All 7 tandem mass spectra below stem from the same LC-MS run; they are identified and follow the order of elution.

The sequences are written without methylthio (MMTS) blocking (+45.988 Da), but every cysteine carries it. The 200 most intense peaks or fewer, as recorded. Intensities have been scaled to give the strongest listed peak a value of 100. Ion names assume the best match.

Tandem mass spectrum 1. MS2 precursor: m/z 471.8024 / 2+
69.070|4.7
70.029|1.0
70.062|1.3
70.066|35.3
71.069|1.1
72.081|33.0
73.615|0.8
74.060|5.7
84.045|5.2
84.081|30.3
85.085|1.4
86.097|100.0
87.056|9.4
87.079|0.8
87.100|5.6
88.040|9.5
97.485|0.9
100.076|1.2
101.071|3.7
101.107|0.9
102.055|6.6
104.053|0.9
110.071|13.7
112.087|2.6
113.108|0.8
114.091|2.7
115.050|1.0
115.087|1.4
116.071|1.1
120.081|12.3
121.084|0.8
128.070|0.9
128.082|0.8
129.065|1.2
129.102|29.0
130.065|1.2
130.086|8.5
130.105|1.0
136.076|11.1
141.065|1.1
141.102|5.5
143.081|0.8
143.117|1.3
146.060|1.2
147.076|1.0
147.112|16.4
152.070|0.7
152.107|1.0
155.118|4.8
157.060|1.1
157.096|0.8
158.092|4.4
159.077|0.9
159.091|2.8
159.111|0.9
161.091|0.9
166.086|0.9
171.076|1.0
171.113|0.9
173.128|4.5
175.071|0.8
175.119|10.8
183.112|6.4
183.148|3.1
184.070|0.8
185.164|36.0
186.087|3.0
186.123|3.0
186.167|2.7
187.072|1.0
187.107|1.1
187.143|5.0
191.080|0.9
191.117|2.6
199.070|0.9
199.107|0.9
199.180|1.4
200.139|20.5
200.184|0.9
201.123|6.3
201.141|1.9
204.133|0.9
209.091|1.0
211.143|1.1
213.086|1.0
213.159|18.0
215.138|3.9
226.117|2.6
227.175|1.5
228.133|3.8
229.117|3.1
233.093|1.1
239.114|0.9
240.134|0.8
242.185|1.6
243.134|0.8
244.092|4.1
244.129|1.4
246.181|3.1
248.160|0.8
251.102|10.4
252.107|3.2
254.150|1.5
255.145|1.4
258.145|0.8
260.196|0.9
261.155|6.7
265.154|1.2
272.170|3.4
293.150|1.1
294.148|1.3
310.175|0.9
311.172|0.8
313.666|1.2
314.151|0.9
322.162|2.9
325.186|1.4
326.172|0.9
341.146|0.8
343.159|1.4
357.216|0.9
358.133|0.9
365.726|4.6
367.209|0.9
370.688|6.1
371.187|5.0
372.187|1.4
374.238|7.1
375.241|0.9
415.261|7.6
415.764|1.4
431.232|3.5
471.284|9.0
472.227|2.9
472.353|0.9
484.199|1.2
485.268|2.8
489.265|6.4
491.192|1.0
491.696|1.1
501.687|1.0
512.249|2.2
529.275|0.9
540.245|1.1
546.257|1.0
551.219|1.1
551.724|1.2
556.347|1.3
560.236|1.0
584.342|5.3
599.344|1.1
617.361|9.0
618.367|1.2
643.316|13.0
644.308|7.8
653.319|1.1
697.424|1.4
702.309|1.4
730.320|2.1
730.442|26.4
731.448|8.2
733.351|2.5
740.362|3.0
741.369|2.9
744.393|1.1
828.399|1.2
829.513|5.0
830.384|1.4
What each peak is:
Imm-L/I 86.097
a2 185.164
Imm-V 72.081
Imm-K-17 84.081
y1-18 129.102
y7 730.442
b2 213.159
y1 147.112
Imm-D 88.040
y6 617.361
y1-17 130.086
y7 iso1 731.448
y8^2+ 415.261
y4 374.238
y5 489.265
Imm-L/I iso1 87.100
y8 829.513
y7^2+ 365.726
internal DGA 244.092
internal GAV 228.133
internal GA-28 101.071
y2 246.181
a2 iso1 186.167
internal LK 242.185
y8^2+ iso1 415.764
b7 697.424
internal KD 244.129
Imm-K-17 iso1 85.085
internal KDGA 372.187
internal DGAV 343.159
internal AV-28 143.117
internal GA 129.065
y6 iso1 618.367
y1-18 iso1 130.105
Imm-K 101.107
y4 iso1 375.241
y4-17 357.216
internal AV 171.113
Proposed sequence: IVLKDGAVK
Confidence: 0.99

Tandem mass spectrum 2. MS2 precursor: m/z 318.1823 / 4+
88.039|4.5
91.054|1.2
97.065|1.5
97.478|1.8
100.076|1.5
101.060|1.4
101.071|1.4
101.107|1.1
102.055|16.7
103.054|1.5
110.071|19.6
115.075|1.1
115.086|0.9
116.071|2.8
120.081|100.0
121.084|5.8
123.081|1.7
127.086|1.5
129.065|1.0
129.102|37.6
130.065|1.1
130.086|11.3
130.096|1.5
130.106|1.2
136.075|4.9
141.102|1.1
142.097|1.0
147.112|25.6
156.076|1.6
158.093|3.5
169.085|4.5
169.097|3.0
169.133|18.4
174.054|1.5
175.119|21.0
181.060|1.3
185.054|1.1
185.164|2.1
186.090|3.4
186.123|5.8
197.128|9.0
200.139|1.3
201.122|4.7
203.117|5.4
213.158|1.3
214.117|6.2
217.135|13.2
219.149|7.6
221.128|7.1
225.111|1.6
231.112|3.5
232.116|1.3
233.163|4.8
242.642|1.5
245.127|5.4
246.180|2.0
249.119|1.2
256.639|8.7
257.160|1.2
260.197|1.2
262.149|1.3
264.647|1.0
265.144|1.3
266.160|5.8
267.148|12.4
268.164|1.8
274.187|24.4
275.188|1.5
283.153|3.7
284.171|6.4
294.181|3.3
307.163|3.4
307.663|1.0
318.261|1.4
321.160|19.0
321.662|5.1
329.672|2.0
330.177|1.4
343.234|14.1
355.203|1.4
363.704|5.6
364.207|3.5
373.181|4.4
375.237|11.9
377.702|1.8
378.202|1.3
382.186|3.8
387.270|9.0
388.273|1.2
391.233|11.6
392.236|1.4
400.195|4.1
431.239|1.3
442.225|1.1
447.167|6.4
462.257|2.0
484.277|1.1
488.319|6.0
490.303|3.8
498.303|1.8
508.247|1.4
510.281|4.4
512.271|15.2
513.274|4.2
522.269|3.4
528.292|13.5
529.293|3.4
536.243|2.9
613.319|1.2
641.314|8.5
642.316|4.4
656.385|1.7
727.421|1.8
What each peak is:
Imm-F 120.081
y2 274.187
y1 175.119
Imm-H 110.071
b5^2+ 321.160
Imm-E 102.055
b4 512.271
y3 387.270
b4^2+ 256.639
b5 641.314
Imm-F iso1 121.084
b5^2+ iso1 321.662
b5 iso1 642.316
b4 iso1 513.274
y1-17 158.093
b6^2+ 377.702
y4-18 498.303
y2 iso1 275.188
b6^2+ iso1 378.202
y3 iso1 388.273
a5 613.319
y2-17 257.160
b7^2+ 442.225
a4 484.277
Proposed sequence: RFAHEIELVR
Confidence: 0.99

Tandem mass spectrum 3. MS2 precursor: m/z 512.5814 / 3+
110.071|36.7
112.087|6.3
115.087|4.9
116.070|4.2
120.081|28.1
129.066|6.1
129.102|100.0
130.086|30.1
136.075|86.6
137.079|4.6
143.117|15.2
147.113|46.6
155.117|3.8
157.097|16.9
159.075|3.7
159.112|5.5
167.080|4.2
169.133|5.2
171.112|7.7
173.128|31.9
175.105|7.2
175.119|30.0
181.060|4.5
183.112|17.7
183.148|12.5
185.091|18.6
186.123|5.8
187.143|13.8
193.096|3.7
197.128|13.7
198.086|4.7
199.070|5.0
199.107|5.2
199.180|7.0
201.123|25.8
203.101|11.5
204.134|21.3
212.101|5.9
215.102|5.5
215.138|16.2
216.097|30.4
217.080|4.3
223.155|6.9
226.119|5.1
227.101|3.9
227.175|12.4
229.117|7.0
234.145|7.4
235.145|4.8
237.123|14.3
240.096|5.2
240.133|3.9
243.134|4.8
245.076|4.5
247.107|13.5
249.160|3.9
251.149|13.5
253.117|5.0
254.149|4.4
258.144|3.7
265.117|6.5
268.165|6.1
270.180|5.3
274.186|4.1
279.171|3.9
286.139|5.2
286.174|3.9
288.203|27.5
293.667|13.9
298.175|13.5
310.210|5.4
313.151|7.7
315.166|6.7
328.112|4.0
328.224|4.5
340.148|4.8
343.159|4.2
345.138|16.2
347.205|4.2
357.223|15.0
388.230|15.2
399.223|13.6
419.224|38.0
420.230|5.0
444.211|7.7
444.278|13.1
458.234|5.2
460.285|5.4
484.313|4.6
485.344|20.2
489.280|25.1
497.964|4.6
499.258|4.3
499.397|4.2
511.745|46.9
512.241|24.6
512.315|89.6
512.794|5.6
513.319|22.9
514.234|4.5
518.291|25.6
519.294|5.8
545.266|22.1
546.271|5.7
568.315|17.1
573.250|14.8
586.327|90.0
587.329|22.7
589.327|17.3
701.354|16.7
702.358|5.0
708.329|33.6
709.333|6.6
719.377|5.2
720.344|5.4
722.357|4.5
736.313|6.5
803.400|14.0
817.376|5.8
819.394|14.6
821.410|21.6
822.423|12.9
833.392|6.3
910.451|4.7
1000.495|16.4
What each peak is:
y5 586.327
Imm-Y 136.075
b2 216.097
y1 175.119
y4 489.280
y5 iso1 587.329
y5-18 568.315
y6 701.354
b3 345.138
y3 388.230
b5 573.250
y5^2+ 293.667
internal PTV 298.175
b4 444.211
internal TVN 315.166
b6 736.313
Imm-R-17 112.087
b7-18 817.376
b2-17 199.070
y6 iso1 702.358
b2-18 198.086
Imm-Y iso1 137.079
b3-17 328.112
Proposed sequence: SQEVEYVDPTVNR
Confidence: 0.99

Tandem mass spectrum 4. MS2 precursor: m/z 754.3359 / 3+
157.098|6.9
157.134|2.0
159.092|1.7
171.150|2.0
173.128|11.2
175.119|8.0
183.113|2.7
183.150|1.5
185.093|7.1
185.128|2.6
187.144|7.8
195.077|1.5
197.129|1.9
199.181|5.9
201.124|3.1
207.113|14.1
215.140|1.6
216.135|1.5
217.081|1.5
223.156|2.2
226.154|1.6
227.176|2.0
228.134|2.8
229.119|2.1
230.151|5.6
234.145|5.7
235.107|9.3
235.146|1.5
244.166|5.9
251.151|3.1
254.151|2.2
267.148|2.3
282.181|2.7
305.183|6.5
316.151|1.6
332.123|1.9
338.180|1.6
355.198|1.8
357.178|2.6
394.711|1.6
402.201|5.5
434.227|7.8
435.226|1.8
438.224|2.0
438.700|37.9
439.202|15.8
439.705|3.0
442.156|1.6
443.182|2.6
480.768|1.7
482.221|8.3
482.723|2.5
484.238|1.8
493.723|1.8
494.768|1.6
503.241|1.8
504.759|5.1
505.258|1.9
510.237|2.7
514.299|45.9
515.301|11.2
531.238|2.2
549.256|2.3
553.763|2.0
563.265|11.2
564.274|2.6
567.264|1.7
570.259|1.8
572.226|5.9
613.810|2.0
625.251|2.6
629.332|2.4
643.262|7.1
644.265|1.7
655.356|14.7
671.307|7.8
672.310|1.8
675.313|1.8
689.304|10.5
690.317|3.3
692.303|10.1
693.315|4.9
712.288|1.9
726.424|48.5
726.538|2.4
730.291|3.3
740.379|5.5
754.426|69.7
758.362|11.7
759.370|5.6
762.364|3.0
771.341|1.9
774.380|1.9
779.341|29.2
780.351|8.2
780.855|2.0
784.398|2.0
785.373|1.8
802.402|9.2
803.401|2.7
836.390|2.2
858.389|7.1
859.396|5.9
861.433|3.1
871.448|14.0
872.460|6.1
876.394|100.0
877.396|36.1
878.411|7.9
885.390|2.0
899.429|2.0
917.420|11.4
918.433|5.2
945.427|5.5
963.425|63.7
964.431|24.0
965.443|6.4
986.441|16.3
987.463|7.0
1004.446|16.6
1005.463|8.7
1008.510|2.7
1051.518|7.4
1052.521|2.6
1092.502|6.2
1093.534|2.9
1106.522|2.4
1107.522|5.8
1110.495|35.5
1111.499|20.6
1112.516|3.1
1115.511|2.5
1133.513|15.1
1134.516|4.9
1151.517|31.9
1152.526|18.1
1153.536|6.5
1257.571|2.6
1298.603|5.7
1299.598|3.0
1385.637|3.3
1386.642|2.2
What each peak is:
y8 876.394
y9 963.425
y8^2+ 438.700
y8 iso1 877.396
y10 1110.495
b11 1151.517
y7 779.341
y9 iso1 964.431
y10 iso1 1111.499
b11 iso1 1152.526
b10 1004.446
b10-18 986.441
y8^2+ iso1 439.202
b11-18 1133.513
internal SF-28 207.113
b9 917.420
y5 563.265
b7 689.304
y6 692.303
internal SF 235.107
b8 802.402
y9^2+ 482.221
y7 iso1 780.351
internal TL-28 187.144
y4 434.227
b7-18 671.307
internal SP 185.093
internal PSEEEA 643.262
y8-18 858.389
internal SP-28 157.098
y3 305.183
b11 iso2 1153.536
y9 iso2 965.443
y10-18 1092.502
y8-18 iso1 859.396
b12 1298.603
y2 234.145
b2 230.151
b4 402.201
y9-18 945.427
b11-18 iso1 1134.516
b13^2+ 693.315
b13 1385.637
internal LD-28 201.124
y8^2+ iso2 439.705
b12 iso1 1299.598
b8 iso1 803.401
y11 1257.571
y9^2+ iso1 482.723
b13 iso1 1386.642
b5 531.238
internal LD 229.119
b8-18 784.398
internal TL-18 197.129
b7-18 iso1 672.310
b15^2+ 785.373
b10-18^2+ 493.723
b6-18 570.259
y4 iso1 435.226
b11-18^2+ 567.264
internal PSEEEA iso1 644.265
internal TL 215.140
internal LDS 316.151
y2-18 216.135
internal SE 217.081
Proposed sequence: TKGDEGTLDSFFSPSEEEASK
Confidence: 0.90

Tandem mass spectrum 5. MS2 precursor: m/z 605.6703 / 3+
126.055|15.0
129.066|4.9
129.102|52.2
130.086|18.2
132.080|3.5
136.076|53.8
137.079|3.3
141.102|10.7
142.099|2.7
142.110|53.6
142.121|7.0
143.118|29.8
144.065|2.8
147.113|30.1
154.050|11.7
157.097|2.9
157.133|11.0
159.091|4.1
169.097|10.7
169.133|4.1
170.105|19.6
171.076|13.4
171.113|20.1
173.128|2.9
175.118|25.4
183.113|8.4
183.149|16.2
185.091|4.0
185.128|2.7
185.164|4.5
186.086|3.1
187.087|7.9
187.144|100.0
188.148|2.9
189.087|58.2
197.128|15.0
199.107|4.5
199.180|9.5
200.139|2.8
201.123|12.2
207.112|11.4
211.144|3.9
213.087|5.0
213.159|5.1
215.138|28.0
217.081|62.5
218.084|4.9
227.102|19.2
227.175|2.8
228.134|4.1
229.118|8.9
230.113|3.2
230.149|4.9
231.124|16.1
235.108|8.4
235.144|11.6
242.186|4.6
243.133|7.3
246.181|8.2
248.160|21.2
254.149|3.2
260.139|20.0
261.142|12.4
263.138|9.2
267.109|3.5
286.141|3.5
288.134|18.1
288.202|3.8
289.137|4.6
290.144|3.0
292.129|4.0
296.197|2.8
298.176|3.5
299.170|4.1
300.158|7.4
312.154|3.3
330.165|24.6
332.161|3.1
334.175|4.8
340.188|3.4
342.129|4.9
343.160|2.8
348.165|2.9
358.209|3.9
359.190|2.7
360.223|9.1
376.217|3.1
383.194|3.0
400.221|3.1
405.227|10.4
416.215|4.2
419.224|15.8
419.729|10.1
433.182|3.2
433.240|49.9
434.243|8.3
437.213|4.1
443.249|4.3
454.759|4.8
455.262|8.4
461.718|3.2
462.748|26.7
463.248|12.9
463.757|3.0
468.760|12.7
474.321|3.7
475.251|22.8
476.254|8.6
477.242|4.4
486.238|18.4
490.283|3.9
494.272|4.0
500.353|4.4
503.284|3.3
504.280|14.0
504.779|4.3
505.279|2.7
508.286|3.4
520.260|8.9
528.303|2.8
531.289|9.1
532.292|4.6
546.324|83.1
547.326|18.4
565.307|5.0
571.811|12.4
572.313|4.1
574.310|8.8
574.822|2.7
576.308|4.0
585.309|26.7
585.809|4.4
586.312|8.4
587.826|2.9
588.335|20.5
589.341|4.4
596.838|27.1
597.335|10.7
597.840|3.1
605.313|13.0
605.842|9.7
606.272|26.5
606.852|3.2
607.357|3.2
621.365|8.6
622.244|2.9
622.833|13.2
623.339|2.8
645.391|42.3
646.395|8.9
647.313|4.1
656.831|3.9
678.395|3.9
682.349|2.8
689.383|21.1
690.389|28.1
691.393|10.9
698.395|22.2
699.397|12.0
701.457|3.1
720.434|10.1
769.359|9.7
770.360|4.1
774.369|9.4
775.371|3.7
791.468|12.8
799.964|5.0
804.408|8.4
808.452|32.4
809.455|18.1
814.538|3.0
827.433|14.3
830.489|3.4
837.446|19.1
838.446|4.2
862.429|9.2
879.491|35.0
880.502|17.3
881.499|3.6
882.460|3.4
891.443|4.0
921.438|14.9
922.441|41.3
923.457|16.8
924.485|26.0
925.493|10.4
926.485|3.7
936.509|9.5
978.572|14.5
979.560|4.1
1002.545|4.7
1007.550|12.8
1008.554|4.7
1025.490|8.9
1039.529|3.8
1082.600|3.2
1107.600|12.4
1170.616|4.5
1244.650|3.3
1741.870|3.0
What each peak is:
y5 546.324
b2 217.081
a2 189.087
Imm-Y 136.076
y1-18 129.102
y4 433.240
y6 645.391
y8 879.491
y7 808.452
y1 147.113
b6-18 690.389
b3 330.165
y2 248.160
b7 837.446
y5 iso1 547.326
y1-17 130.086
a7 809.455
b7^2+ 419.224
b9^2+ 504.280
y11^2+ 622.833
b9 1007.550
b8^2+ 468.760
y10 1107.600
b6-18 iso1 691.393
b7^2+ iso1 419.729
b8 936.509
y6 iso1 646.395
y4 iso1 434.243
y14^2+ 799.964
y2-18 230.149
b2 iso1 218.084
internal VAY 334.175
b9 iso1 1008.554
b10 1170.616
b9^2+ iso1 504.779
b4 443.249
b7 iso1 838.446
y4-17 416.215
internal HEVA 437.213
internal LGQ 299.170
a9 979.560
internal KHEV 494.272
y3-18 358.209
internal LKHE 508.286
y11 1244.650
b3-18 312.154
Imm-Y iso1 137.079
internal LGQT 400.221
y3 376.217
y11^2+ iso1 623.339
y3-17 359.190
b9^2+ iso2 505.279
Proposed sequence: SELLKHEVAYVLGQTK
Confidence: 0.99

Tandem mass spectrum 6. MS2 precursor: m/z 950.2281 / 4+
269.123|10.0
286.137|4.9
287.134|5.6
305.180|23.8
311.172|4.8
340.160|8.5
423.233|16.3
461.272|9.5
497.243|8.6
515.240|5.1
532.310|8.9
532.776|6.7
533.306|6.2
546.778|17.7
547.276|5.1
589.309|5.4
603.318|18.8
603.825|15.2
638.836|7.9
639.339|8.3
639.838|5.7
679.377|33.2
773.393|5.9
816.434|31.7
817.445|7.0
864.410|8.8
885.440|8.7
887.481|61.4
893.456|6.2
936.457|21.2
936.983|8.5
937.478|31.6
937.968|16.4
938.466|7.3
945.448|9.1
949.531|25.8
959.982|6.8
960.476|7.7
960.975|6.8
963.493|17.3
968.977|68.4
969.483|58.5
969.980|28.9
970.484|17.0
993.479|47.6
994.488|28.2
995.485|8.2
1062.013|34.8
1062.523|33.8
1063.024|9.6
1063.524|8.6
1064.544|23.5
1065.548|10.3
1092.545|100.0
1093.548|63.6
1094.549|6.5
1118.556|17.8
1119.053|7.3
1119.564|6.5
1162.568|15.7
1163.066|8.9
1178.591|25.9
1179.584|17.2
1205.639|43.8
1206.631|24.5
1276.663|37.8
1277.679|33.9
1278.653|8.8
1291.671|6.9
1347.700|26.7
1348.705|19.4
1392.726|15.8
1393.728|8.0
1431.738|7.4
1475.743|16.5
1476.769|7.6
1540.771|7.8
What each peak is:
b11 1092.545
y18^2+ 968.977
b11 iso1 1093.548
y18^2+ iso1 969.483
b10 993.479
b12 1205.639
b13 1276.663
y20^2+ 1062.013
y20^2+ iso1 1062.523
y7 679.377
y8 816.434
y18^2+ iso2 969.980
b10 iso1 994.488
b14 1347.700
y11 1178.591
y3 305.180
y10 1064.544
b9 936.457
b14 iso1 1348.705
b12^2+ 603.318
y21^2+ 1118.556
b11^2+ 546.778
y9 963.493
y11 iso1 1179.584
y18^2+ iso3 970.484
b15 1475.743
b4 423.233
y13 1392.726
b12^2+ iso1 603.825
y10 iso1 1065.548
internal AQS-18 269.123
y20^2+ iso2 1063.024
y5 461.272
y6 532.310
y20^2+ iso3 1063.524
b10^2+ 497.243
y18-64^2+ 936.983
b13^2+ iso1 639.339
b10 iso2 995.485
y13 iso1 1393.728
b13^2+ 638.836
y18-18^2+ iso1 960.476
y28^2+ 1431.738
y21^2+ iso1 1119.053
y12 1291.671
y18-18^2+ iso2 960.975
y18-18^2+ 959.982
y10^2+ 532.776
b11 iso2 1094.549
y21^2+ iso2 1119.564
b16-17^2+ 773.393
b13^2+ iso2 639.838
internal AQS 287.134
b11^2+ iso1 547.276
Proposed sequence: SVVHPGEMVGVLAAQSIGEPATQM(ox)TLNTFHFAGVASK
Confidence: 0.99

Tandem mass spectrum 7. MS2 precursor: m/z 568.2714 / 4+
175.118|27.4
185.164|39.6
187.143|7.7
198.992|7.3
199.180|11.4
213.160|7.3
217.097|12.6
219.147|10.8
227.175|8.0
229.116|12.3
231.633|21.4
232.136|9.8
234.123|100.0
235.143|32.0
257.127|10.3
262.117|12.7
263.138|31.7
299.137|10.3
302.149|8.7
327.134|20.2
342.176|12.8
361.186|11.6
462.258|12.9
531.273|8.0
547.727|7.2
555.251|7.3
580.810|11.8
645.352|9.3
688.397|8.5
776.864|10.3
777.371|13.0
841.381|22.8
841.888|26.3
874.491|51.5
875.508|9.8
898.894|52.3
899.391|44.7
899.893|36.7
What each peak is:
a2 234.123
y14^2+ 898.894
y14^2+ iso1 899.391
internal VI-28 185.164
y14^2+ iso2 899.893
y1 175.118
y13^2+ iso1 841.888
y13^2+ 841.381
y3^2+ 231.633
y12^2+ iso1 777.371
y3 462.258
b2 262.117
internal ID 229.116
y9^2+ 580.810
b3 361.186
y12^2+ 776.864
y3^2+ iso1 232.136
y8^2+ 531.273
internal VI 213.160
Proposed sequence: NFVIDECDKVLEELDMRR
Confidence: 0.99

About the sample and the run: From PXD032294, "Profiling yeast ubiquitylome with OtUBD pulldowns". organism=Saccharomyces cerevisiae. Experimental condition: material: whole cell lysate, affinity pulldown eluate; medium: YPD; time: mid-exponential phase. Digest: trypsin. The peptides were measured on Q Exactive.